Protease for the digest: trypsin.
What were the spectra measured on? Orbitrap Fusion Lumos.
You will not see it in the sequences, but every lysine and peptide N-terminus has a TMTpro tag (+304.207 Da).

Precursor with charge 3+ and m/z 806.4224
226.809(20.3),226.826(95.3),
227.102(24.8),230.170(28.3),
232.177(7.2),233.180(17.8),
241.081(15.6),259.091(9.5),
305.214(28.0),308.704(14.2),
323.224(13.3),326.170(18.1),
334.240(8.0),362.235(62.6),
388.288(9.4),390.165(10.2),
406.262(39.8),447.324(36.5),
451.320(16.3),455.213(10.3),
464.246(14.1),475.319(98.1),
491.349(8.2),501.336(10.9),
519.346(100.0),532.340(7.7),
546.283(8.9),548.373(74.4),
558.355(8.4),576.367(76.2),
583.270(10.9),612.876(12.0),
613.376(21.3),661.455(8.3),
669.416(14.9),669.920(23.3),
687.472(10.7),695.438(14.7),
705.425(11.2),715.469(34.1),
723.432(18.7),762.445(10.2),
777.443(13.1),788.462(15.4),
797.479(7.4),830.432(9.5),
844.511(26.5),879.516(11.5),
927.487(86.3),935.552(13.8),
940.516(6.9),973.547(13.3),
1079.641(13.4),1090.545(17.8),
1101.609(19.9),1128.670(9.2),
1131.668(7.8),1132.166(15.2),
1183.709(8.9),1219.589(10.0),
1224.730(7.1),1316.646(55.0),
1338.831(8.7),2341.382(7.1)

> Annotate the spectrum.
| m/z | ion |
|---|---|
| 305.214 | whole tag |
| 326.170 | int(PVE) |
| 390.165 | int(PEY) |
| 406.262 | b1 |
| 455.213 | int(PVEE) |
| 464.246 | y8^2 |
| 491.349 | a2 |
| 501.336 | b2-H2O |
| 519.346 | b2 |
| 546.283 | y4 |
| 583.270 | int(PVEEQ) |
| 687.472 | a4 |
| 715.469 | b4 |
| 830.432 | y7 |
| 844.511 | b5 |
| 927.487 | y8 |
| 973.547 | b6 |
| 1090.545 | y9 |
| 1101.609 | b7 |
| 1219.589 | y10 |
| 1316.646 | y11 |

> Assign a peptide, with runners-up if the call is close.
TIPVEEQPEYPGNLELER, probability 99%

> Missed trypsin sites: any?
No site was missed.